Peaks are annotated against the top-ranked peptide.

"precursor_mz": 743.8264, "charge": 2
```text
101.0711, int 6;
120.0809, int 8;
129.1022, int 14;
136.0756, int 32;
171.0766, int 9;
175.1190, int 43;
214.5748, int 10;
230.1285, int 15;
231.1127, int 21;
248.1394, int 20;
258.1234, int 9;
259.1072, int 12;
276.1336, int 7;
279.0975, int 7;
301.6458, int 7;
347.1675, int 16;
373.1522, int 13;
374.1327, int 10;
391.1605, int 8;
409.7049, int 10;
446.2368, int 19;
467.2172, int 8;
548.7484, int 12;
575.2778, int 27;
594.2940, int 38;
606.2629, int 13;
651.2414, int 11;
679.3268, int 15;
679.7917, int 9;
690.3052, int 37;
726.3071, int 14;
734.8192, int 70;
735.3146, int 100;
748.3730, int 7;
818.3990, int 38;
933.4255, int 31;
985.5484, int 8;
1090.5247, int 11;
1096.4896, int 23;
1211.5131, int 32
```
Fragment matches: precursor-NH3(2+) at 735.3146, precursor-H2O(2+) at 734.8192, y1 at 175.1190, y7 at 818.3990, y6 at 690.3052, imm Y at 136.0756, y10 at 1211.5131, y8 at 933.4255, y5 at 575.2778, y9 at 1096.4896, a2 at 248.1394, y4 at 446.2368, y3 at 347.1675, y10(2+) at 606.2629, b3-H2O at 373.1522, b2-NH3 at 259.1072, y9(2+) at 548.7484, b5-H2O at 651.2414, b3-NH3 at 374.1327, y7(2+) at 409.7049, b2-H2O at 258.1234, y11(2+) at 679.7917, b3 at 391.1605, imm F at 120.0809, y8(2+) at 467.2172, b2 at 276.1336, int. DY at 279.0975, a1 at 101.0711
Leading candidate: QFDYDKDEVGDR
Match confidence: high
Calculated monoisotopic mass: 1485.6372 Da
Precursor error: +0.7 ppm
Bond coverage: 10 of 11
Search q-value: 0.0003
Neutral mass: 1485.638 Da

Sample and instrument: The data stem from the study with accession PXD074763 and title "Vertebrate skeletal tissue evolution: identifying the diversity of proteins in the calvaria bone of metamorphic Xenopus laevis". Origin (species): Xenopus laevis. The sample: material: calvaria bone (frontoparietal); time: stage NF60 (metamorphic tadpole). enzyme=trypsin. Measured on Q Exactive HF-X (HCD).